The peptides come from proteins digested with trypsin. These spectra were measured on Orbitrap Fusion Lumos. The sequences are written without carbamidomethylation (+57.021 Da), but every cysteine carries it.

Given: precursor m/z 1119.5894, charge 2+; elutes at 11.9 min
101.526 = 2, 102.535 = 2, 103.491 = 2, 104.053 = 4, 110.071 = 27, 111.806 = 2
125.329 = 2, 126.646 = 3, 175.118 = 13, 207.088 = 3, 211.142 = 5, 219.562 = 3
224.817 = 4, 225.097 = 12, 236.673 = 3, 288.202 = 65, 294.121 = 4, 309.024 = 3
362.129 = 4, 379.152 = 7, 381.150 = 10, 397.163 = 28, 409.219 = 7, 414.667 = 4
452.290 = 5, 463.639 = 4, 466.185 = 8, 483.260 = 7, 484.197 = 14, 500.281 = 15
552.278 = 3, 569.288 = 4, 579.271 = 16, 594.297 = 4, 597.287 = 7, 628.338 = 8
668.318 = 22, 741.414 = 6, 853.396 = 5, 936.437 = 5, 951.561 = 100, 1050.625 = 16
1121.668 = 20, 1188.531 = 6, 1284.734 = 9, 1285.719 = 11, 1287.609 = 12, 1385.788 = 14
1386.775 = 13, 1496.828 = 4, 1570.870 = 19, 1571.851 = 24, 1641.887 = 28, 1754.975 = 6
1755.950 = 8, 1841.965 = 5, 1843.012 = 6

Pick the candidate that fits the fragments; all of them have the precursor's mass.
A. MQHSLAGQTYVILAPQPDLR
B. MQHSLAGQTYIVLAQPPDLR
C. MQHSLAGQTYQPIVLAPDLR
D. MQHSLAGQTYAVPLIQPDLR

D; MQHSLAGQTYAVPLIQPDLR.

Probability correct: 99%
Explained peaks: immonium M 104.053 | immonium H 110.071 | y1 175.118 | internal-HS-H2O 207.088 | internal-PL 211.142 | internal-HS 225.097 | y2 288.202 | b3-H2O 379.152 | b3 397.163 | internal-HSLA 409.219 | b4-H2O 466.185 | y4-NH3 483.260 | b4 484.197 | y4 500.281 | a5 569.288 | b5-H2O 579.271 | b5 597.287 | y5 628.338 | b6 668.318 | y6 741.414 | b8 853.396 | b9-H2O 936.437 | y8 951.561 | y9 1050.625 | y10 1121.668 | b11 1188.531 | y11 1284.734 | b12 1287.609 | y12 1385.788 | y13-NH3 1496.828 | y14 1570.870 | y15 1641.887 | y16 1754.975